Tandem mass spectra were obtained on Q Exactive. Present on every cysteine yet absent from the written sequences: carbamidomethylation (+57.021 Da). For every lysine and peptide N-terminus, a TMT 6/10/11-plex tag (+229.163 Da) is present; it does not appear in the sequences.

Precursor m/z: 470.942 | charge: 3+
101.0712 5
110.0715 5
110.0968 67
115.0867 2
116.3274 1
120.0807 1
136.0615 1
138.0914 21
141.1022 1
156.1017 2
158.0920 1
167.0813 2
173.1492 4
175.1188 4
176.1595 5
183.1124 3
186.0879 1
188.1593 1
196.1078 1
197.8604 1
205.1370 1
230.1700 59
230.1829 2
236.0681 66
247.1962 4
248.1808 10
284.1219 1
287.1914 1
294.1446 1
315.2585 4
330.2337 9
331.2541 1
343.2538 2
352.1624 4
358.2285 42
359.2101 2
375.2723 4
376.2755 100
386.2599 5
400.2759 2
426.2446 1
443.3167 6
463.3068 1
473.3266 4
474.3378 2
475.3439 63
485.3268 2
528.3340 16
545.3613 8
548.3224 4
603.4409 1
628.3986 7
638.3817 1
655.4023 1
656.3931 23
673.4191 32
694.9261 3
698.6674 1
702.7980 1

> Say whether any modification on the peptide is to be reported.
Yes. The peptide carries the following: phosphorylation on T5.

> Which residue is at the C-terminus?
That is lysine (K).

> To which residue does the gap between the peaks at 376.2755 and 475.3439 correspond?
They sit 99.0684 apart, and that matches valine (V) (residue mass 99.0684).

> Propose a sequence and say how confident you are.
QLRQT[Phospho]VK
Posterior probability: 90%

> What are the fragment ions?
376.28 -> y1; 475.34 -> y2; 358.23 -> b1; 330.23 -> a1; 443.32 -> a2; 101.07 -> Imm-Q; 230.17 -> whole tag

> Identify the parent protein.
Centriolar coiled-coil protein of 110 kDa (CCP110, O43303), residues 822 to 828.